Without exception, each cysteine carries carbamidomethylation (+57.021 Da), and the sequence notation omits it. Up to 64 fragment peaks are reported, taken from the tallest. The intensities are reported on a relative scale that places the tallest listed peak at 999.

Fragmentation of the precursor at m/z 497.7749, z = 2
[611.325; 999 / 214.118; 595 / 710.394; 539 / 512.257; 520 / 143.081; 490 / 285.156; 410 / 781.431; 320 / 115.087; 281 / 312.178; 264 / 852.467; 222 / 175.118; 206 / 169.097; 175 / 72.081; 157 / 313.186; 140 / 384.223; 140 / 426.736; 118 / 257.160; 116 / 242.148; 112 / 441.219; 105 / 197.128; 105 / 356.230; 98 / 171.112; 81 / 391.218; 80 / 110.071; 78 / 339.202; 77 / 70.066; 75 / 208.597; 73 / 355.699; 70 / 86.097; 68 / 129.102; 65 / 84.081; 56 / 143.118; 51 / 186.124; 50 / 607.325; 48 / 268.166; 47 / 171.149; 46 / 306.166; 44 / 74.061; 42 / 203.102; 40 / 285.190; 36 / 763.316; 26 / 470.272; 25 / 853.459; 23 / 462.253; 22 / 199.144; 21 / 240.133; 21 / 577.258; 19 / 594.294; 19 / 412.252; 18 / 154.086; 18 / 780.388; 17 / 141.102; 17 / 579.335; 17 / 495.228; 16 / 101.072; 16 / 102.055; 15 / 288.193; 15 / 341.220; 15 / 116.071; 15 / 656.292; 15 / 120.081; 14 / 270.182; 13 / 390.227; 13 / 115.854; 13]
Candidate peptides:
1) AAAAVVAEHR, 0.99
Modifications: none | Chemical formula: C42H71N15O13 | Theoretical neutral mass: 993.5356 Da | Bonds covered: 9 of 9 | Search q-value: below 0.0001 | Protein: Dihydroxyacetone kinase (RAM_39800, A0A9R0P551) | Residues: 14-23 | Organism: Amycolatopsis mediterranei | Neutral mass: 993.535 Da
Explained peaks: imm. V (72.081), imm. E (102.055), imm. H (110.071), a2 (115.087), b2 (143.081), int. AV-CO (143.118), int. AV (171.112), int. VV-CO (171.149), y1 (175.118), a3 (186.124), int. VV (199.144), b3 (214.118), int. AAV (242.148), a4 (257.160), int. AVV (270.182), b4 (285.156), y5^2+ (306.166), y2 (312.178), int. AAAV (313.186), int. AAVV (341.220), y6^2+ (355.699), a5 (356.230), b5 (384.223), y7^2+ (391.218), y8^2+ (426.736), y3 (441.219), y9^2+ (462.253), y4-NH3 (495.228), y4 (512.257), y5-NH3 (594.294), y5 (611.325), y6 (710.394), y7 (781.431), y8 (852.467)

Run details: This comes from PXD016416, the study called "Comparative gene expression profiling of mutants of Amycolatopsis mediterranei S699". Species sampled: Amycolatopsis mediterranei S699. Proteins were proteolysed with trypsin. Recorded on Q Exactive.